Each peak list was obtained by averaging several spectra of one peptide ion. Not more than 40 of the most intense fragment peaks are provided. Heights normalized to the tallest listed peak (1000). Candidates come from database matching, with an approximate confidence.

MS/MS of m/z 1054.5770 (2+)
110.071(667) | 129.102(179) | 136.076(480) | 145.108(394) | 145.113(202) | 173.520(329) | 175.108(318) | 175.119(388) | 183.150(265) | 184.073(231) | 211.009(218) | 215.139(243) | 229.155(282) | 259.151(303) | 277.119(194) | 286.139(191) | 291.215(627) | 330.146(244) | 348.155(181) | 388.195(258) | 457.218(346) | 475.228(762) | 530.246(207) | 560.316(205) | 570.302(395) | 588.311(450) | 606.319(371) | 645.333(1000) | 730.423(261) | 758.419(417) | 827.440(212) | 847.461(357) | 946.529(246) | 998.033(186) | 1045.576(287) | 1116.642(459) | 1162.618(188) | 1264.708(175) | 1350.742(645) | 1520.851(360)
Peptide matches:
- [+144.1021]-NESLGLSFGLVQLSSSLGR, 0.99
Chemical formula: C89[13C]3H154N25[15N]O30
Calculated mass: 2107.1395 Da
Share of listed intensity explained: 61%
Assignments:
* 145.11 = whole tag
* 175.12 = y1
* 259.15 = b1
* 388.20 = b2
* 457.22 = b3-H2O
* 475.23 = b3
* 560.32 = a4
* 570.30 = b4-H2O
* 588.31 = b4
* 606.32 = y6
* 645.33 = b5
* 730.42 = a6
* 758.42 = b6
* 827.44 = b7-H2O
* 847.46 = y8
* 946.53 = y9
* 1045.58 = precursor-H2O^2
* 1116.64 = y11
* 1162.62 = b10
* 1350.74 = y13
* 1520.85 = y15

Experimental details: The specimen is from Plasmodium falciparum. How were the ions fragmented? By HCD.